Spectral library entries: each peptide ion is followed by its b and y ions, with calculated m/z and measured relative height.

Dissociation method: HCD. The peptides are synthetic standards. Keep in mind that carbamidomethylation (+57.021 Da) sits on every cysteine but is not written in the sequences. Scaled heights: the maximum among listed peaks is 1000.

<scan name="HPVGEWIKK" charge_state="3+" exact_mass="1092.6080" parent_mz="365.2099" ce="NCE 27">
<mz_array>147.113 194.650 235.119 275.208 287.689 334.187 352.211 353.669 380.721 388.292 391.209 430.255 474.259 478.782 520.251 574.371 703.414 706.331 760.435 819.415 859.504</mz_array>
<intensity_array>478 89 633 800 289 167 22 33 89 700 667 133 189 1000 922 456 56 244 855 33 378</intensity_array>
<assignment>"y1" "y3²⁺" "b2" "y2" "y4²⁺" "b3" "y5²⁺" "b6²⁺" "y6²⁺" "y3" "b4" "y7²⁺" "b8²⁺" "y8²⁺" "b5" "y4" "y5" "b6" "y6" "b7" "y7"</assignment>
</scan>

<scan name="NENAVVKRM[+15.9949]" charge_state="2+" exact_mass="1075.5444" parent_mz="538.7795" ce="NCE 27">
<mz_array>166.053 244.093 322.154 358.136 417.237 429.173 450.249 456.257 481.758 528.241 549.318 627.310 648.386 719.423 833.466</mz_array>
<intensity_array>690 810 320 350 800 580 370 230 470 310 910 140 760 540 1000</intensity_array>
<assignment>"y1" "b2" "y2" "b3" "y7²⁺" "b4" "y3" "b8²⁺" "y8²⁺" "b5" "y4" "b6" "y5" "y6" "y7"</assignment>
</scan>

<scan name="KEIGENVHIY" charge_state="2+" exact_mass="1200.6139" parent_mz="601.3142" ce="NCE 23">
<mz_array>182.081 258.145 295.165 371.229 432.224 454.235 510.777 531.293 557.293 645.336 671.336 770.404 774.378 831.400 907.463 944.484 1073.526</mz_array>
<intensity_array>80 50 240 90 120 870 1000 20 40 60 20 120 20 140 280 230 170</intensity_array>
<assignment>"y1" "b2" "y2" "b3" "y3" "b8²⁺" "b9²⁺" "y4" "b5" "y5" "b6" "b7" "y6" "y7" "b8" "y8" "y9"</assignment>
</scan>